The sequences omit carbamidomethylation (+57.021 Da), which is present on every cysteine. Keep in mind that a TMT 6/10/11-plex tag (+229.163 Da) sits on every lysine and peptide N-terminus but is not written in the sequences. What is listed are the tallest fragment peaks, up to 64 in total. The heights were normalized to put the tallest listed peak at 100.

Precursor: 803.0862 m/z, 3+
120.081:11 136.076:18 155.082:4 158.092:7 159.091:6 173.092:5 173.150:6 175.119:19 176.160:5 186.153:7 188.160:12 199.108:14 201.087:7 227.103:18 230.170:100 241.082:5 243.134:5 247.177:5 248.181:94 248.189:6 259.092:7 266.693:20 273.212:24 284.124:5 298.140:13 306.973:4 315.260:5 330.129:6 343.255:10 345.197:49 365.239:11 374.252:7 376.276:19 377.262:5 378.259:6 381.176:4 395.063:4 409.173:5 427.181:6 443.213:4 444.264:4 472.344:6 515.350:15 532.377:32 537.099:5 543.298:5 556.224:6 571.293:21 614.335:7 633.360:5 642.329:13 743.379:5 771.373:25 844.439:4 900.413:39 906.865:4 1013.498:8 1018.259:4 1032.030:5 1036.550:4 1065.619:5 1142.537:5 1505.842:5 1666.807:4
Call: DPEAEEIEAEYAALDKR (high, 99%)
Modifications: only the fixed ones | Elemental formula: C99[13C]8H169N23[15N]2O37 | Calculated monoisotopic mass: 2406.2320 Da | Error: +2.0 ppm | Intensity explained: 55% | Cleavages seen: 10 of 16 | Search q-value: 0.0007 | From protein: Ankyrin repeat and IBR domain-containing protein 1 (Ankib1, D4A731) | Position in protein: 207-223 | Precursor neutral mass: 2406.237 Da | Order not fixed by the main ion series: P2-E3, A9-E10, Y11-D15
Peak annotations:
136.08	imm Y
158.09	y1-NH3+
175.12	y1+
230.17	tag ion
266.69	y2++
298.14	int. PEA
330.13	int. EAE
345.20	b1+
427.18	int. PEAE
443.21	int. AEEI
515.35	y2-NH3+
532.38	y2+
543.30	a3+
556.22	int. PEAEE
571.29	b3+
614.34	a4+
633.36	y9++
642.33	b4+
743.38	a5+
771.37	b5+
900.41	b6+
1013.50	b7+
1032.03	y16++
1065.62	y7+
1142.54	b8+

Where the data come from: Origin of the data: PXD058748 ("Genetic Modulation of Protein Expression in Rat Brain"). The sample under study is from Rattus norvegicus. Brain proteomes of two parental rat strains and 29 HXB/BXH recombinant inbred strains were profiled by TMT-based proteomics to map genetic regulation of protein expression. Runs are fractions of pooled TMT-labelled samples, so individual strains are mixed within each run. Sample details: material: whole brain. Cleaved with trypsin. Setup: Orbitrap Fusion, HCD.